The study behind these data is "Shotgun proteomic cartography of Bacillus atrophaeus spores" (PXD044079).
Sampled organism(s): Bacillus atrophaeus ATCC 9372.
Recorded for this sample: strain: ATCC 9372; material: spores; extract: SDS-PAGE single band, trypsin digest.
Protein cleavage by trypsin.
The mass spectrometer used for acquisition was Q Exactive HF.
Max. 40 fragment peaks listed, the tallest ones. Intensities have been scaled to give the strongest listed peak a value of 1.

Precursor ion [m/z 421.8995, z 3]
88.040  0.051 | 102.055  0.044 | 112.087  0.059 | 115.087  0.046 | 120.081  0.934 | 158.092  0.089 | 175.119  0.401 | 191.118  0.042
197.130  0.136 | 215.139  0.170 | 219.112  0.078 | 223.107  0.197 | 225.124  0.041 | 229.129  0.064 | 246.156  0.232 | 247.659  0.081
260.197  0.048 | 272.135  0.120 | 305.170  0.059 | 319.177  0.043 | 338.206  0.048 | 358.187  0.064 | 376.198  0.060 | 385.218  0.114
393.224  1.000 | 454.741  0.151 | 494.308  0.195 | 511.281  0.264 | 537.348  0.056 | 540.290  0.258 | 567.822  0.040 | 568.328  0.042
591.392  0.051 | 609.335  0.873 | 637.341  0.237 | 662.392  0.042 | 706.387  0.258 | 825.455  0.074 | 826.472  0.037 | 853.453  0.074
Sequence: ELLRDPFFAR (secure)
PTMs: none; Elemental formula: C59H90N16O15; Theoretical neutral mass: 1262.6772 Da; Bonds covered: 8 of 9; Source protein: NADPH dehydrogenase (namA, A0ABM5LYM7); Protein positions: 309-318; Protein's organism: Bacillus atrophaeus; Residues whose order the peaks leave open: R4-D5
Peak identities:
88.040  0.051 imm(D) | 102.055  0.044 a1 | 112.087  0.059 imm(R-NH3) | 115.087  0.046 ? | 120.081  0.934 imm(F) | 158.092  0.089 y1-NH3 | 175.119  0.401 y1 | 191.118  0.042 internal-FA-CO
197.130  0.136 ? | 215.139  0.170 a2 | 219.112  0.078 internal-FA | 223.107  0.197 ? | 225.124  0.041 b2-H2O | 229.129  0.064 y2-NH3 | 246.156  0.232 y2 | 247.659  0.081 b4-H2O++
260.197  0.048 ? | 272.135  0.120 internal-RD | 305.170  0.059 b5-H2O++ | 319.177  0.043 y5++ | 338.206  0.048 b3-H2O | 358.187  0.064 ? | 376.198  0.060 y3-NH3 | 385.218  0.114 internal-LRD
393.224  1.000 y3 | 454.741  0.151 y7++ | 494.308  0.195 b4-H2O | 511.281  0.264 y8++ | 537.348  0.056 ? | 540.290  0.258 y4 | 567.822  0.040 y9++ | 568.328  0.042 y9++ M+1
591.392  0.051 ? | 609.335  0.873 b5-H2O | 637.341  0.237 y5 | 662.392  0.042 ? | 706.387  0.258 b6-H2O | 825.455  0.074 ? | 826.472  0.037 ? | 853.453  0.074 b7-H2O